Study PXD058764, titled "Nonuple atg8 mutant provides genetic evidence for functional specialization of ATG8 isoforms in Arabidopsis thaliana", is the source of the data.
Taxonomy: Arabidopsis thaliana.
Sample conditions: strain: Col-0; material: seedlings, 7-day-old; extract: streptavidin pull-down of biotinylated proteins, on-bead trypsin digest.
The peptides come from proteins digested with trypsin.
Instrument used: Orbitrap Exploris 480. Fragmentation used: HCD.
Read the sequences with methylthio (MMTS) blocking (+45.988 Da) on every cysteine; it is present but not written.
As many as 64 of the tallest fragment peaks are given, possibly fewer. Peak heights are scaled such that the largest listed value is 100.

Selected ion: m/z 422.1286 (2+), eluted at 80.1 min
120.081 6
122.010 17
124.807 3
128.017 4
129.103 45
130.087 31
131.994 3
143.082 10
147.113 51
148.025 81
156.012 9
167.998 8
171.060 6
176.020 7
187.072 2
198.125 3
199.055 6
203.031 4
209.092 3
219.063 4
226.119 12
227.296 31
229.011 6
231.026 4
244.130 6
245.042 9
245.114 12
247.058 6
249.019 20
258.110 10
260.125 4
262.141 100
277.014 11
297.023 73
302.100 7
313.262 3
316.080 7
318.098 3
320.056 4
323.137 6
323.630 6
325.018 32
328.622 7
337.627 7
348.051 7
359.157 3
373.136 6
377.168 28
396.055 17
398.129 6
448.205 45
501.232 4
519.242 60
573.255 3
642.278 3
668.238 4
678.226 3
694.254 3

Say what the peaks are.
262.141 y2; 148.025 a1; 297.023 a2; 519.242 y5; 147.113 y1; 129.103 y1-18; 448.205 y4; 325.018 b2; 130.087 y1-17; 377.168 y3; 396.055 b3; 245.114 y2-17; 143.082 int(AA); 258.110 int(AAD); 302.100 int(ADD); 176.020 b1; 373.136 int(AADD); 244.130 y2-18; 501.232 y5-18; 260.125 y5(2+); 668.238 y6; 359.157 y3-18; 187.072 int(AD)

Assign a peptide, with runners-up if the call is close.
{"(+26)-CCAADDK": "90%"}

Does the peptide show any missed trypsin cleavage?
No, none.